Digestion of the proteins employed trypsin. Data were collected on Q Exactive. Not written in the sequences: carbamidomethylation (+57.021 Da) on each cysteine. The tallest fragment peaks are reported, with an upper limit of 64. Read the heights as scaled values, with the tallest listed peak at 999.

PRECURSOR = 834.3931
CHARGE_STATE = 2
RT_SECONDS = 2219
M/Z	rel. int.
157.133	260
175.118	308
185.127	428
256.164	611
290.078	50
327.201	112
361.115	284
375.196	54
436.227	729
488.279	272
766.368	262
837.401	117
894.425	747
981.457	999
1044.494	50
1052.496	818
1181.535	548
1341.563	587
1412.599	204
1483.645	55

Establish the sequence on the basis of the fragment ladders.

The precursor appears at m/z 834.3931 with charge 2+; its neutral mass is 1666.772 Da.

y series read C-terminus first; origin at water plus a proton (19.018):
y1 175.118: +156.100 = R
y3 375.196: +200.078 = a gap that fits A + E (order open)
y4 488.279: +113.083 = L/I
y6 766.368: +278.089 = a gap that fits D + Y, or F + M, or M + M(+15.99) (order open)
y7 837.401: +71.033 = A
y8 894.425: +57.024 = G
y9 981.457: +87.032 = S
y10 1052.496: +71.039 = A
y11 1181.535: +129.039 = E
y12 1341.563: +160.028 = C(+57.02)
y13 1412.599: +71.036 = A
y14 1483.645: +71.046 = A
Beyond the last y ion, up to the whole peptide (MH+): 184.13 = a gap that fits A + L/I (order open)

b series (read from the N-terminus; start 1.007, a proton):
b2 185.127: +184.120 = a gap that fits A + L/I (order open)
b3 256.164: +71.037 = A
b4 327.201: +71.037 = A

So far the sequence reads [gap 184.120]AACEASGA[gap 278.089]L[gap 200.078]R, with masses in place of the unread parts. L stands for leucine or isoleucine, which have the same mass.

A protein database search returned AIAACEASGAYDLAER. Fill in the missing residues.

- AI: calculated 184.121, observed 184.120
- YD: calculated 278.090, observed 278.089
- AE: calculated 200.080, observed 200.078
Total: 1666.762 Da calculated, 1666.772 Da from the precursor.

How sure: near certain
Peak assignments:
m/z 157.13: a2
m/z 175.12: y1
m/z 185.13: b2
m/z 256.16: b3
m/z 290.08: internal CE
m/z 327.20: b4
m/z 361.12: internal ACE
m/z 375.20: y3
m/z 488.28: y4
m/z 766.37: y6
m/z 837.40: y7
m/z 894.43: y8
m/z 981.46: y9
m/z 1052.50: y10
m/z 1181.54: y11
m/z 1341.56: y12
m/z 1412.60: y13
m/z 1483.65: y14